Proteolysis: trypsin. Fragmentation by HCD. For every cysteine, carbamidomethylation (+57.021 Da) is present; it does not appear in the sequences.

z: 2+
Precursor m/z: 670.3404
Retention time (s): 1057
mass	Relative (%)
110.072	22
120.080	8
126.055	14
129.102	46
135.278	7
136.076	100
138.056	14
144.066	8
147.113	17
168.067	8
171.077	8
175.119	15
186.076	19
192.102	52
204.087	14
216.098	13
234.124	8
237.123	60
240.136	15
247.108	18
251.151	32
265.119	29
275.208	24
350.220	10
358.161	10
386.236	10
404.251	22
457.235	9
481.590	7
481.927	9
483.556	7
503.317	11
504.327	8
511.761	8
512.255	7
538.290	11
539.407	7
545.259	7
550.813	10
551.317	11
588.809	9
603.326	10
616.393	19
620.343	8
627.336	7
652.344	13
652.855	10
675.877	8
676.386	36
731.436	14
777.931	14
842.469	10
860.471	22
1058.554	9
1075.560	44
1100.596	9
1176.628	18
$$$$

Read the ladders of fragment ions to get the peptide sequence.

Given a precursor m/z of 670.3404 and a charge of 2+, the neutral mass equals 1338.666 Da.

y ladder from the C-terminus, baseline water + proton = 19.018:
y1 147.113: +128.095 = K
y2 275.208: +128.095 = K
y3 404.251: +129.043 = E
y4 503.317: +99.066 = V
y5 616.393: +113.076 = L/I
y6 731.436: +115.043 = D
y7 860.471: +129.035 = E
y9 1075.560: +215.089 = possibly N + T, or Q + S
From the last y ion to the whole peptide (MH+): 264.11 = possibly T + Y

Partial sequence: [gap 264.11][gap 215.089]EDLVEKK. I and L are not distinguished.

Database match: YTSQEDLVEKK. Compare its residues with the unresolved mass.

264.11 Da is YT, whose residues add up to 264.111.
215.089 Da is SQ, whose residues add up to 215.091.
Peptide mass: 1338.667 Da (calculated).

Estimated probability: 0.99
Ions assigned:
129.10	y1-H2O
136.08	immonium Y
147.11	y1
216.10	internal SQ
237.12	a2
247.11	b2-H2O
265.12	b2
275.21	y2
358.16	internal EDL
386.24	y3-H2O
404.25	y3
503.32	y4
538.29	y9^2
588.81	y10^2
616.39	y5
731.44	y6
842.47	y7-H2O
860.47	y7
1058.55	y9-NH3
1075.56	y9
1176.63	y10